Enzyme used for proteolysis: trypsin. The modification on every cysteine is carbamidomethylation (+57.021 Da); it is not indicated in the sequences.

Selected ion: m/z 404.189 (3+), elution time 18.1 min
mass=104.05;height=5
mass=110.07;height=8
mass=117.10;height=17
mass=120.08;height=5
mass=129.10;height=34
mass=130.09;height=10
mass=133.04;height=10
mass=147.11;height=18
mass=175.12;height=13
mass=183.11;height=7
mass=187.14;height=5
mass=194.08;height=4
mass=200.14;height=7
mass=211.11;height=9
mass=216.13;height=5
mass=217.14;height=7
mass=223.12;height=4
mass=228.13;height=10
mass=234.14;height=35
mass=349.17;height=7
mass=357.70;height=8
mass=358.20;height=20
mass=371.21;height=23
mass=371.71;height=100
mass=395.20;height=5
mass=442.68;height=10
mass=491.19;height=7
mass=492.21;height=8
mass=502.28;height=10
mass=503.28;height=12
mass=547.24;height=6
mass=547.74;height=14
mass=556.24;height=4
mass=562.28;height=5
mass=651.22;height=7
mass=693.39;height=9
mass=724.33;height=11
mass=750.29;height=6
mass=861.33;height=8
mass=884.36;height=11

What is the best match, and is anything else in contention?
VQVCSCKN[+0.9840]SK
ID confidence: 0.99
Next best: none close

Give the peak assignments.
147.11 → y1
234.14 → y2
349.17 → y3
724.33 → y6
884.36 → y7
442.68 → y7(2+)
492.21 → y8(2+)
556.24 → y9(2+)
228.13 → b2
129.10 → y1-H2O
130.09 → y1-NH3
216.13 → y2-H2O
547.24 → y9-H2O(2+)
547.74 → y9-NH3(2+)
211.11 → b2-NH3
200.14 → a2
491.19 → internal-SCKN[+0.9840]
133.04 → C(cam) immonium

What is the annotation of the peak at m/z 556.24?
m/z 556.24 = y9(2+); the last 9 residues (QVCSCKNSK), charge 2+.

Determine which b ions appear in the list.
b2.

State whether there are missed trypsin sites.
1 in total, after K7.